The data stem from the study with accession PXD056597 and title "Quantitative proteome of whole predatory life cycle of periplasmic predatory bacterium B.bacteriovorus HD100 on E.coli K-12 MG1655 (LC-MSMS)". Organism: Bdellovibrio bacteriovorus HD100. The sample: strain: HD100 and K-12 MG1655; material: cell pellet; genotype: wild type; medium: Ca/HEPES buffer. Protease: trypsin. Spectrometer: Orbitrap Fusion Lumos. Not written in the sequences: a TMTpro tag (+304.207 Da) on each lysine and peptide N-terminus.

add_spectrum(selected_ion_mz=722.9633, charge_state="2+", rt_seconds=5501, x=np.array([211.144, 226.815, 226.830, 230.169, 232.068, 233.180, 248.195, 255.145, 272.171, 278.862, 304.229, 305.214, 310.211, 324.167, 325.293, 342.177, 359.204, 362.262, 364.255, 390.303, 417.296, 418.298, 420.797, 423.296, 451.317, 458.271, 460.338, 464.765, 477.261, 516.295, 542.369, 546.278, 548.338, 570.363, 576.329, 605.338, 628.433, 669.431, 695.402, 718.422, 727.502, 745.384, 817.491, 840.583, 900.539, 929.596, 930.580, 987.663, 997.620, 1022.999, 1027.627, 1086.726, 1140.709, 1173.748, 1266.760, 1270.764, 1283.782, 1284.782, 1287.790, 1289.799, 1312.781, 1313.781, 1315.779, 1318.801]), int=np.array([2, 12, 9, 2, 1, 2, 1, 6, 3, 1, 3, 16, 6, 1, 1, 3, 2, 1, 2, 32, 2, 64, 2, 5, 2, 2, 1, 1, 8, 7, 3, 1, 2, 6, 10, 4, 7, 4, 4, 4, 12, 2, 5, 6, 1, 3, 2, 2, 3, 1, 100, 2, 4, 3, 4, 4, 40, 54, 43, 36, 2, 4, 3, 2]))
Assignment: IPLVLFVSPR
ID confidence: confident
Modifications: only the fixed ones; Formula: C64[13C]7H118N14[15N]2O15; Theoretical neutral mass: 1443.9138 Da; Matched intensity: 51%; Bonds covered: 8 of 9; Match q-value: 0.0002; Source protein: DUF4442 domain-containing protein (Bd2157, Q6ML61); Position in protein: 43-52; Species: Bdellovibrio bacteriovorus; Precursor neutral mass: 1443.912 Da; Order taken from the database: P9-R10
Marked peaks:
211.14,internal PL
255.15,y2-NH3
272.17,y2
305.21,intact tag
310.21,internal PLV
342.18,y3-NH3
359.20,y3
390.30,a1
418.30,b1
423.30,internal PLVL
458.27,y4
570.36,internal PLVLF
605.34,y5
628.43,b3
669.43,internal PLVLFV
718.42,y6
727.50,b4
817.49,y7
840.58,b5
930.58,y8
987.66,b6
1027.63,y9
1086.73,b7
1173.75,b8